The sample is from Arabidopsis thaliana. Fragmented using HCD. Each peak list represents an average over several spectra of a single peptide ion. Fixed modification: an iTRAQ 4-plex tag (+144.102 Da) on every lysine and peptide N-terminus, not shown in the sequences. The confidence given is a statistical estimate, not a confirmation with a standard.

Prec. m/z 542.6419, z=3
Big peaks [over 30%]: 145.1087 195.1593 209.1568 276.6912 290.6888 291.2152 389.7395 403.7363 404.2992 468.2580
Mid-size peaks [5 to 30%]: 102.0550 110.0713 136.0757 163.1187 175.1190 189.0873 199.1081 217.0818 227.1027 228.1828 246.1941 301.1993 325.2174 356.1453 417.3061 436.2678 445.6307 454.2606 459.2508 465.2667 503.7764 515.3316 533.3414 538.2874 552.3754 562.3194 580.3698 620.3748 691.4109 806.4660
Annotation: 291.2152: y1 | 404.2992: y2 | 533.3414: y3 | 620.3748: y4 | 691.4109: y5 | 417.3061: b1 | 209.1568: b1++ | 580.3698: b2 | 290.6888: b2++ | 806.4660: b4 | 403.7363: b4++ | 468.2580: b5++ | 503.7764: b6++ | 515.3316: y3-H2O | 459.2508: b5-H2O++ | 538.2874: b7-H2O++ | 552.3754: a2 | 189.0873: int SE-CO | 199.1081: int PE-CO | 217.0818: int SE | 227.1027: int PE | 356.1453: int PEE | 102.0550: imm. E | 136.0757: imm. Y | 145.1087: tag ion
Sequence: KYPEEASELK, 99%
Mods: only the fixed ones | Formula: C65[13C]9H120N15[15N]3O22 | Share of listed intensity explained: 69% | Backbone bonds with an ion: 8 of 9 | Species: Arabidopsis thaliana | Residues whose order the peaks leave open: P3-E4